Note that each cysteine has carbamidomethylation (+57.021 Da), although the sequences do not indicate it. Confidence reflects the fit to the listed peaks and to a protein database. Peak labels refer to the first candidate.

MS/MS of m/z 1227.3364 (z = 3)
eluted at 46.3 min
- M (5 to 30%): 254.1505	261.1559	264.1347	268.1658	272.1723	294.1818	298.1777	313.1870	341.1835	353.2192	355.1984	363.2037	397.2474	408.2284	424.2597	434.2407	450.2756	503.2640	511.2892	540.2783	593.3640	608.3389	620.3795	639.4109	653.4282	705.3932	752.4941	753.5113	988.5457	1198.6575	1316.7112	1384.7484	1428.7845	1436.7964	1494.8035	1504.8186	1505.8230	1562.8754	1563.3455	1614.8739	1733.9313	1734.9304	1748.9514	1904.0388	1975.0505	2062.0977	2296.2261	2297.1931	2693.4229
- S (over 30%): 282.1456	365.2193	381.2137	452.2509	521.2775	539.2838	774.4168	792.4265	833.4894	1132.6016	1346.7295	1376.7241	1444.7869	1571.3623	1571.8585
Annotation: 261.1559 [y2], 408.2284 [y3], 620.3795 [y5], 833.4894 [y8], 1132.6016 [y11], 1376.7241 [y13], 1504.8186 [y14], 1733.9313 [y16], 1904.0388 [y18], 1975.0505 [y19], 2062.0977 [y20], 2296.2261 [y22], 1346.7295 [y26++], 1444.7869 [y28++], 1571.3623 [y31++], 1614.8739 [y32++], 282.1456 [b3], 381.2137 [b4], 452.2509 [b5], 539.2838 [b6], 792.4265 [b9], 988.5457 [b11], 264.1347 [b3-H2O], 363.2037 [b4-H2O], 434.2407 [b5-H2O], 521.2775 [b6-H2O], 774.4168 [b9-H2O], 254.1505 [a3], 353.2192 [a4], 424.2597 [a5], 511.2892 [a6], 268.1658 [internal PVA], 294.1818 [internal PPV], 298.1777 [internal PSL], 313.1870 [internal GGVV], 341.1835 [internal SPGV], 355.1984 [internal PVAS], 365.2193 [internal PPVA], 397.2474 [internal VPSL], 450.2756 [internal PGVPV], 593.3640 [internal PVPSLV], 1505.8230 [y14 13C], 1571.8585 [y31++ 13C], 1734.9304 [y16 13C]
Leading candidate: SPPVASPGVPVPSLVSFSAGLTQKPFPSDGGVVLFNK 0.99
Monoisotopic mass: 3678.9661 Da | Mass error: +5.8 ppm | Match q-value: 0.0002 | Protein: EMILIN-2 (EMILIN2, A0A0B8RTQ8) | Protein's organism: Sus scrofa | Observed mass: 3678.987 Da | Order not shown by the fragments: S1-P3, P7-V9, P10-V11, P12-V15, S16-F17, G20-L21, T22-Q23, P25-F26, P27-D29, G30-V32, V33-L34, N36-K37

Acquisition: Sample organism: Sus scrofa domesticus. Recorded for this sample: material: decellularized heart extracellular matrix hydrogel. Digestion: trypsin. Instrument used: Q Exactive HF. Fragmentation used: HCD.